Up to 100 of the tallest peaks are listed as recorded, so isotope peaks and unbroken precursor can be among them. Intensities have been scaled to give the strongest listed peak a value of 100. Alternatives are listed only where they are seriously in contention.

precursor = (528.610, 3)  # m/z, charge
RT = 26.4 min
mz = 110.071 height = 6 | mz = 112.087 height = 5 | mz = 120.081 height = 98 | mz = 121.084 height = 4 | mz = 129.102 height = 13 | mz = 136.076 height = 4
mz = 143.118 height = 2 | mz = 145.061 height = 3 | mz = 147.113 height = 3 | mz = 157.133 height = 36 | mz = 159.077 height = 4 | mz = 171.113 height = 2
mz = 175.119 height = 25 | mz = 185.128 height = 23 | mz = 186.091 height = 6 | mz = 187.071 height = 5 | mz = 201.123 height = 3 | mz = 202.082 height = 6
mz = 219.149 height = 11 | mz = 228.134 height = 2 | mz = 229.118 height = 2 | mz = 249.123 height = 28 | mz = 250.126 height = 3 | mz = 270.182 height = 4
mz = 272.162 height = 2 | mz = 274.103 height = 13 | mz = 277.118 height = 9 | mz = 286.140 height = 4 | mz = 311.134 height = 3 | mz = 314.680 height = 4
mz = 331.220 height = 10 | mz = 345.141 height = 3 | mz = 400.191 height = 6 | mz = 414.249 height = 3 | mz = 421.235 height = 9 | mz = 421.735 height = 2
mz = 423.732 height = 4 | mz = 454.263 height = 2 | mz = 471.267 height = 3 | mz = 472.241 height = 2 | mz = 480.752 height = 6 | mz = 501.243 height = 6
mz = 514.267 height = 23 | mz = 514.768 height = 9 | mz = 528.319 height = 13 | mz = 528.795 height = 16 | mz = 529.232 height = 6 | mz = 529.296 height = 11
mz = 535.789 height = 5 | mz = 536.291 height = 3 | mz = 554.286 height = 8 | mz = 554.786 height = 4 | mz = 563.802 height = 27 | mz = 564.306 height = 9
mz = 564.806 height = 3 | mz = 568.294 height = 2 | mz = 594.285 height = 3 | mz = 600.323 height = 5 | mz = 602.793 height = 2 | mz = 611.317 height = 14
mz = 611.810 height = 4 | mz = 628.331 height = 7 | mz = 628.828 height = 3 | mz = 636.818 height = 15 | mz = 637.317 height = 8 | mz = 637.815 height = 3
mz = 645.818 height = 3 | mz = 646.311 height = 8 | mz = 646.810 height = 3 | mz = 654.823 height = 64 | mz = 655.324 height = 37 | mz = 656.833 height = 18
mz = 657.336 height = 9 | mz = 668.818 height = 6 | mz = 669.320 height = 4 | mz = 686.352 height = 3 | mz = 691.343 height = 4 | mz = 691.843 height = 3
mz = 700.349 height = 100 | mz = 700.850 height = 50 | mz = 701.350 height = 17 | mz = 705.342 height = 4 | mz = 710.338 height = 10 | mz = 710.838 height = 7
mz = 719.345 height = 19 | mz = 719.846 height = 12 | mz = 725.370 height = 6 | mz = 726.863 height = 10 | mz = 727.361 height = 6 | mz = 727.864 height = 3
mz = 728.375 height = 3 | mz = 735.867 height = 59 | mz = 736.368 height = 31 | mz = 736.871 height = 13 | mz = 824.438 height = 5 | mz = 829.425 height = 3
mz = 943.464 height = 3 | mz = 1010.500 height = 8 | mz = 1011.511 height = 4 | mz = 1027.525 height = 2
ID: IASGEVGEVNPAERR
Reliability: 0.99
Molecular formula: C65H110N22O24 | Theoretical neutral mass: 1582.8063 Da | Bonds covered: 9 of 14 | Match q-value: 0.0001 | Measured neutral mass: 1582.808 Da | Residues the ladder does not order: G4-E5, G7-E8, V9-N10, P11-E13
What each peak is:
m/z 175.119: y1 +R
m/z 331.220: y2 +R
m/z 314.680: y5^2+ +PAE
m/z 421.235: y7^2+ +VN
m/z 1027.525: y9 +GE
m/z 514.267: y9^2+
m/z 563.802: y10^2+ +V
m/z 656.833: y12^2+ +GE
m/z 700.349: y13^2+ +S
m/z 735.867: y14^2+ +A
m/z 185.128: b2 +IA
m/z 272.162: b3 +S
m/z 725.370: y6-NH3
m/z 824.438: y7-NH3
m/z 1010.500: y9-NH3
m/z 691.343: y13-H2O^2+
m/z 726.863: y14-H2O^2+
m/z 157.133: a2
m/z 145.061: internal SG
m/z 159.077: internal AS
m/z 187.071: internal GE
m/z 201.123: internal EV-CO
m/z 229.118: internal EV
m/z 274.103: internal SGE
m/z 286.140: internal GEV
m/z 345.141: internal ASGE
m/z 112.087: imm(R-NH3)
m/z 421.735: y7^2+ isotope
m/z 514.768: y9^2+ isotope
m/z 564.306: y10^2+ isotope
m/z 564.806: y10^2+ 2nd isotope
m/z 657.336: y12^2+ isotope
m/z 691.843: y13-H2O^2+ isotope
m/z 700.850: y13^2+ isotope
m/z 701.350: y13^2+ 2nd isotope
m/z 727.361: y14-H2O^2+ isotope
m/z 727.864: y14-H2O^2+ 2nd isotope
m/z 736.368: y14^2+ isotope
m/z 736.871: y14^2+ 2nd isotope
m/z 1011.511: y9-NH3 isotope

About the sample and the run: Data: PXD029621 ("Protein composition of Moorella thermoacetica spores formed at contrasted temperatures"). The biological material was derived from Moorella thermoacetica ATCC 39073. Experimental condition: strain: ATCC 39073; material: spores; treatment: sporulation at 55 °C; medium: meat liver agar; extract: total spore protein extract. Digest: trypsin. Instrument = Exactive Plus; fragmentation = HCD.